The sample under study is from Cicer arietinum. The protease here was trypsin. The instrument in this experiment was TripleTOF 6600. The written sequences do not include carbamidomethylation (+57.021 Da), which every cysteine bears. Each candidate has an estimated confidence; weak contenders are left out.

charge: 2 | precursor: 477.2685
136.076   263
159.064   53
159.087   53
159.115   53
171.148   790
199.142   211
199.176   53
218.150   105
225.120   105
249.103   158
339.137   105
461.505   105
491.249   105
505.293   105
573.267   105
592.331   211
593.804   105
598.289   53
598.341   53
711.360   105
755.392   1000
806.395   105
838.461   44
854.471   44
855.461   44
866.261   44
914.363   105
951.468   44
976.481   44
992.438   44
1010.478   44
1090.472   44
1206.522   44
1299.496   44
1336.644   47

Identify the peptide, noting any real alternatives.
VVYSSVTAK
How sure: secure, 99%

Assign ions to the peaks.
136.076  imm Y
171.148  a2
199.142  b2
218.150  y2
505.293  y5
592.331  y6
755.392  y7
854.471  y8

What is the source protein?
Acetyl-CoA carboxylase 1-like (LOC101511239, A0A1S2Y945), residues 1481 to 1489.

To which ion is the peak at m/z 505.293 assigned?
What appears at m/z 505.293 is y5, namely the last 5 residues (SVTAK), charge 1+.

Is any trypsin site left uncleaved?
None.

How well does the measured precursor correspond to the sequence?
Calculated m/z 477.2687 implies an error of -0.5 ppm.